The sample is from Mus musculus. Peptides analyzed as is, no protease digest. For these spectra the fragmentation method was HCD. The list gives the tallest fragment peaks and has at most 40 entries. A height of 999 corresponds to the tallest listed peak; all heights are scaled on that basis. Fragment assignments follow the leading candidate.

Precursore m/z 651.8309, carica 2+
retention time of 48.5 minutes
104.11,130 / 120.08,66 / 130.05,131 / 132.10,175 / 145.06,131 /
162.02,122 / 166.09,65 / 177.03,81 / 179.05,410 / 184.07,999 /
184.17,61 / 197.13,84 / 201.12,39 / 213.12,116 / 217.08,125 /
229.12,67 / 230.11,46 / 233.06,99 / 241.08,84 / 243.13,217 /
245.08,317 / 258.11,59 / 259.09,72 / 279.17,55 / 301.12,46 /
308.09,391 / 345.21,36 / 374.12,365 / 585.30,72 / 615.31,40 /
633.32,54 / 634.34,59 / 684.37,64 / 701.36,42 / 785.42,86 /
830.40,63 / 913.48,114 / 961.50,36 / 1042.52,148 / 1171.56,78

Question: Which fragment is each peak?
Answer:
132.10  y1 +I
961.50  y8
213.12  b2 +[Acetyl]-AV
585.30  b5 +ESR
684.37  b6 +V
785.42  b7 +T
913.48  b8 +Q
1042.52  b9 +E
1171.56  b10 +E
243.13  y2-18

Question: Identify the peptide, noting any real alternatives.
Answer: [Acetyl]-AVESRVTQEEI
How sure: 99%

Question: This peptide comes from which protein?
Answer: Histone deacetylase complex subunit SAP18 (Sap18, O55128), residues 2 to 12; the same sequence is also encoded elsewhere (other genes: 1).

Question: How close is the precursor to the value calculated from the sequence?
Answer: The error is +0.7 ppm relative to the theoretical m/z of 651.8304.

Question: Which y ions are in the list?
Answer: y1 and y8.

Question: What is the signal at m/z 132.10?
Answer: What appears at m/z 132.10 is y1, namely the last residue (I), charge 1+.